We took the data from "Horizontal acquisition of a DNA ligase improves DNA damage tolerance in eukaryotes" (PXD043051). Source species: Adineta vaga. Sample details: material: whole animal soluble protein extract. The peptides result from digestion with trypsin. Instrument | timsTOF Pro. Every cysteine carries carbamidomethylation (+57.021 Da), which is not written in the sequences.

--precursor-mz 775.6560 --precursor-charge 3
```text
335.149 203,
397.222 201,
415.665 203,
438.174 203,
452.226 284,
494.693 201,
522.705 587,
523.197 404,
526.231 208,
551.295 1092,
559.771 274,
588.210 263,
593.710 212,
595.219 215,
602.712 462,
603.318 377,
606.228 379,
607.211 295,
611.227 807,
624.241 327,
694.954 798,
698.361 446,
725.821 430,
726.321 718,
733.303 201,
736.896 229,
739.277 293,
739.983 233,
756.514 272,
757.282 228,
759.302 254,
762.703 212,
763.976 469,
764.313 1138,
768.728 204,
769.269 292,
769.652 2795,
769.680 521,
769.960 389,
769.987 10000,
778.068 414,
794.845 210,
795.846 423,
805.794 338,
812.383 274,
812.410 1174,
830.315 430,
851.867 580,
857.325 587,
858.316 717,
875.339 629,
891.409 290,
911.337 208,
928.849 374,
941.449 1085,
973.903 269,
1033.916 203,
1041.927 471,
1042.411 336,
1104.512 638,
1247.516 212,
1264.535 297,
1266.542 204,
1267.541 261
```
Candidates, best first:
* QNHEDNHWCYENFVNYR: firm
Calculated mass: 2323.9454 Da; Precursor error: +0.3 ppm; Backbone bonds with an ion: 10 of 16; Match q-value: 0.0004; Neutral mass: 2323.946 Da; Order not shown by the fragments: Q1-N2, H3-D5, N6-H7, N15-R17
Peak annotations: 438.174: b7 2+; 452.226: y3; 522.705: b8-NH3 2+; 551.295: y4; 602.712: b9-NH3 2+; 606.228: b5-H2O; 607.211: b5-NH3; 611.227: b9 2+; 624.241: b5; 694.954: y15 3+; 698.361: y5; 725.821: y10 2+; 726.321: y10 2+ isotope; 757.282: b11 2+; 769.652: precursor-H2O 3+; 769.987: precursor-NH3 3+; 805.794: b12-NH3 2+; 812.410: y6; 857.325: b7-H2O; 858.316: b7-NH3; 875.339: b7; 928.849: b14-NH3 2+; 941.449: y7; 1041.927: y15 2+; 1104.512: y8; 1247.516: y9-NH3; 1264.535: y9